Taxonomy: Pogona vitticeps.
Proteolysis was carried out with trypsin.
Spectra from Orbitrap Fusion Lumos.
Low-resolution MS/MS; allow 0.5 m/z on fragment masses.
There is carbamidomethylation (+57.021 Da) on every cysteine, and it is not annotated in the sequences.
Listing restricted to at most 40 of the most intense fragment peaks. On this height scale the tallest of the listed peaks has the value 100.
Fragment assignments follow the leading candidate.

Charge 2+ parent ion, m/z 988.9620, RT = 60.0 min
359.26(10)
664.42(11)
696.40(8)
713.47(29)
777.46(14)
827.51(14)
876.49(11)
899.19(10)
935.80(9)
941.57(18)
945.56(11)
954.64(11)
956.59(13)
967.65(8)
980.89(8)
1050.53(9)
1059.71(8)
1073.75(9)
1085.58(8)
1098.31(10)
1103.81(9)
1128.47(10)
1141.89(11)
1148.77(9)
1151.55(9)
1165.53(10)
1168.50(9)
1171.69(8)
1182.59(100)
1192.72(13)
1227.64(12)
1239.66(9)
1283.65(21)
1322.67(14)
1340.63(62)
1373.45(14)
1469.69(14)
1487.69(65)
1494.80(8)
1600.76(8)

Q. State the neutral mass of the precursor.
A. In daltons, 1975.909, from (m/z − 1.00728) × 2.

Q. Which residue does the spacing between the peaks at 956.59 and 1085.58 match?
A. Measured gap 128.99 versus residue mass 129.04: a match to glutamate (E).

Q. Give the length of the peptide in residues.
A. Residues: 18.

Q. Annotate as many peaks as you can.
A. {"713.47": "y6", "827.51": "y7 +N", "956.59": "y8 +E", "1085.58": "y9 +E", "1182.59": "y10 +P", "1283.65": "y11 +T", "1340.63": "y12 +G", "1487.69": "y13 +F", "1600.76": "y14 +I", "696.40": "y6-NH3", "1165.53": "y10-NH3", "1322.67": "y12-H2O", "1469.69": "y13-H2O", "359.26": "b4-H2O", "777.46": "b8-H2O"}

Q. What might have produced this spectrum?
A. MASSIFGTPEENPPSWAR
Reliability: near certain

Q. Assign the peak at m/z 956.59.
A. That's y8 at m/z 956.59, in other words the last 8 residues (ENPPSWAR), charge 1+.

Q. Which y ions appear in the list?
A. y6, y7, y8, y9, y10, y11, y12, y13 and y14.

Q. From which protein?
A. Jupiter microtubule associated homolog 1 (JPT1, A0A6J0UMN9), residues 48 to 65.